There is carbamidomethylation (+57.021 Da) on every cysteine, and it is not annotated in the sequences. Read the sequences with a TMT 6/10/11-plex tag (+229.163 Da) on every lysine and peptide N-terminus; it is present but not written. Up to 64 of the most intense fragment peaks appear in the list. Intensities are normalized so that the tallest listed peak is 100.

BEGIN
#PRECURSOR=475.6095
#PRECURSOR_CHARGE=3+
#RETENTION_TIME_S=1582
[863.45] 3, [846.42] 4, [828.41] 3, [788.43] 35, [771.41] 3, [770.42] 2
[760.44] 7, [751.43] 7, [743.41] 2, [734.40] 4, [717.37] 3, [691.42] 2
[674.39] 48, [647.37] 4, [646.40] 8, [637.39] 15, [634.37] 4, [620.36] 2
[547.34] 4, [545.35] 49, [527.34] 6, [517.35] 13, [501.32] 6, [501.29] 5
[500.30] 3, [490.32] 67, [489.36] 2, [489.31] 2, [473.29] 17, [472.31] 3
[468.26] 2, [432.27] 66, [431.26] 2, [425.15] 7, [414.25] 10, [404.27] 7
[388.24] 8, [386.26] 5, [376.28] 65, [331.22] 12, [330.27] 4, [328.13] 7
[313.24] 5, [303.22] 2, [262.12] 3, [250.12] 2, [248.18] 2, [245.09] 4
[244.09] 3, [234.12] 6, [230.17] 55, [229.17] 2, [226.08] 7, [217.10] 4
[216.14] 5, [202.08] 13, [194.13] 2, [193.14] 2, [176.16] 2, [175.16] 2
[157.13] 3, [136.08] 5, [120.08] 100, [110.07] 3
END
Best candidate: TTIENFNK 99%
Modified residues: only the fixed ones
Error: -0.7 ppm
Matched intensity: 82%
Backbone bonds with an ion: 7 of 7
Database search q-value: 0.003
Protein: N-acetyl-alpha-D-glucosaminyl L-malate synthase BshA (bshA, A0A5R9PMK5)
Order not shown by the fragments: none
Peaks accounted for: 120.08 is Imm-F; 226.08 is int EN-H2O; 230.17 is cleaved tag; 234.12 is int NF-CO; 244.09 is int EN; 262.12 is int NF; 303.22 is a1; 331.22 is b1; 376.28 is y1; 404.27 is a2; 414.25 is b2-H2O; 432.27 is b2; 472.31 is y2-H2O; 473.29 is y2-NH3; 490.32 is y2; 517.35 is a3; 527.34 is b3-H2O; 545.35 is b3; 620.36 is y3-NH3; 637.39 is y3; 646.40 is a4; 674.39 is b4; 734.40 is y4-NH3; 751.43 is y4; 760.44 is a5; 770.42 is b5-H2O; 771.41 is b5-NH3; 788.43 is b5; 863.45 is y5-NH3

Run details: The origin of the sample is Chryseobacterium sp. P567. Recorded for this sample: strain: WX1; material: cells; time: 24 h; medium: doxycycline degradation medium. Digest: trypsin. Spectra were recorded on Orbitrap Exploris 480 using HCD fragmentation.